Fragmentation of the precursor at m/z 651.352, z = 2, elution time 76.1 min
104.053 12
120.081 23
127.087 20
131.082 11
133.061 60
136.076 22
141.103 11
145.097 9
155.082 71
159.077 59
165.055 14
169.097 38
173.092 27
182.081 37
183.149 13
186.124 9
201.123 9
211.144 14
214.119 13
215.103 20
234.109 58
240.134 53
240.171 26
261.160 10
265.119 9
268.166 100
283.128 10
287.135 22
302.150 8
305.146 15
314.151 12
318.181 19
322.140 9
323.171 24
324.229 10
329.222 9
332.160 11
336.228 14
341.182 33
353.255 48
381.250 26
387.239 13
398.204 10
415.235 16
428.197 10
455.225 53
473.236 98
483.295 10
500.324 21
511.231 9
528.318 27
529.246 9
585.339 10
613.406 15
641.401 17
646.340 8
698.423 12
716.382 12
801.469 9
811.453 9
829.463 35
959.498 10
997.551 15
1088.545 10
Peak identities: y2 133.061, y3 234.109, y4 305.146, y6 473.236, b2 155.082, b3 268.166, b4 381.250, b5 528.318, b6 641.401, b7 698.423, b8 829.463, b10 997.551, y4-H2O 287.135, y6-H2O 455.225, b8-H2O 811.453, a2 127.087, a3 240.171, a4 353.255, a5 500.324, a6 613.406, a8 801.469, int. TG-CO 131.082, int. PA-CO 141.103, int. AT-CO 145.097, int. TG 159.077, int. PA 169.097, int. AT 173.092, int. PL-CO 183.149, int. PL 211.144, int. PAA 240.134, int. IF 261.160, int. FIG 318.181, int. PLI 324.229, int. PAAT 341.182, int. PAATG 398.204, Imm-M 104.053, Imm-F 120.081
Putative peptide: GPLIFIGMPAATGG
Confidence in the match: confident
Elemental formula: C60H96N14O16S | Monoisotopic mass: 1300.6849 Da | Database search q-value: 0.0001 | From protein: chitinase (LOC116307000, A0A6P8J0J2) | Protein positions: 272-285 | Cleavage: one end was not made by the enzyme | Residues whose order the peaks leave open: G1-P2, P9-A10

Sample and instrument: Material from Actinia fragacea was analysed. Sample conditions: extract: SDT buffer protein extract, trypsin digest. Digestion enzyme: trypsin. Acquisition details: instrument Q Exactive HF, fragmentation HCD.